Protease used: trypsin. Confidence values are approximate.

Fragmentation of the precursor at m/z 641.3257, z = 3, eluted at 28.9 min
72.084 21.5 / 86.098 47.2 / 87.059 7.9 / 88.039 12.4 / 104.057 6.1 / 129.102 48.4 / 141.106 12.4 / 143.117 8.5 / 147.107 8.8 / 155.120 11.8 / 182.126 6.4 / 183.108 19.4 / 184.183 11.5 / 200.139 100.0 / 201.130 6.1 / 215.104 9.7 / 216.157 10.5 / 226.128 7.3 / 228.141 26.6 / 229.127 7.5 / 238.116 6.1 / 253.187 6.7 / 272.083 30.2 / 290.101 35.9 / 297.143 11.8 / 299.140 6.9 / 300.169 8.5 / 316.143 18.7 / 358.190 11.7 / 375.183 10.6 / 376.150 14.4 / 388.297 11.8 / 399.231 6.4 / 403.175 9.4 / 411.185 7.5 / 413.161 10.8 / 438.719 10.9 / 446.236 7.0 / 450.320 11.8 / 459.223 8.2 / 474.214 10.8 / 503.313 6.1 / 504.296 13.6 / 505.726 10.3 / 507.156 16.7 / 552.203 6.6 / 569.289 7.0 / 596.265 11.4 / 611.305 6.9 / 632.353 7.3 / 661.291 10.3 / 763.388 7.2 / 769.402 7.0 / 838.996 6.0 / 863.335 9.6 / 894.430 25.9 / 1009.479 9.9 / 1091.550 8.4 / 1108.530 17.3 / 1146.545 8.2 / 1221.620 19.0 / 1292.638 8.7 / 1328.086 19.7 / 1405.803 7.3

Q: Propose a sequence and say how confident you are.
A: NISSDLALVDMMEDKLK
Estimated probability: 99%

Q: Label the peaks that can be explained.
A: 147.107 -> y1; 388.297 -> y3; 503.313 -> y4; 632.353 -> y5; 763.388 -> y6; 894.430 -> y7; 1009.479 -> y8; 1108.530 -> y9; 1221.620 -> y10; 611.305 -> y10²⁺; 1292.638 -> y11; 129.102 -> y1-H2O; 438.719 -> y7-H2O²⁺; 297.143 -> b3-H2O; 200.139 -> a2; 316.143 -> internal-SDL; 403.175 -> internal-ISSD; 459.223 -> internal-LVDM; 507.156 -> internal-DMME; 86.098 -> imm(L/I); 88.039 -> imm(D)